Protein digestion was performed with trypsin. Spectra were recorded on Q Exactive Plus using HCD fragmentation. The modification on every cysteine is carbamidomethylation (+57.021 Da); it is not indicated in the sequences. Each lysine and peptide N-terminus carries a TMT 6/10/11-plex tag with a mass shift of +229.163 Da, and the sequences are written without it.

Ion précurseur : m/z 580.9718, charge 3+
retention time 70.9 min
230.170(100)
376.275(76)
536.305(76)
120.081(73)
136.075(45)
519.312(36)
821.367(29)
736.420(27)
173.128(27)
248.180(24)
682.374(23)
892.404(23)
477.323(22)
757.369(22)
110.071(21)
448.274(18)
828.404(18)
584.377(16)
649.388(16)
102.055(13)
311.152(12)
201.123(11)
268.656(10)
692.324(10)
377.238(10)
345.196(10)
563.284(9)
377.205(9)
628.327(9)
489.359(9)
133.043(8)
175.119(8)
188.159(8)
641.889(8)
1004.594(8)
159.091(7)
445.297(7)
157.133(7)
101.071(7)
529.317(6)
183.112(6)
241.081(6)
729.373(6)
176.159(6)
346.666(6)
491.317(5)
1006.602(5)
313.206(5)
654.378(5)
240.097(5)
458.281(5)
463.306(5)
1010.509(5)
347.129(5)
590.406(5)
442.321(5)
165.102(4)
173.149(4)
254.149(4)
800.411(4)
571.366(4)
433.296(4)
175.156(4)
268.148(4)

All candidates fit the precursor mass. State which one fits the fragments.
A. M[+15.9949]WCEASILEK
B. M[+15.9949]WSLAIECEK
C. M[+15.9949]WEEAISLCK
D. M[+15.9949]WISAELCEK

C.

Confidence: 99%
Peak assignments:
ion	m/z
cleaved tag	230.170
y1	376.275
y2	536.305
b4	821.367
y4	736.420
b5	892.404
b4-64	757.369
b5-64	828.404
y3	649.388
Imm-E	102.055
y2^2	268.656
b3	692.324
b2	563.284
b1	377.205
b3-64	628.327
Imm-C(cam)	133.043
Imm-W	159.091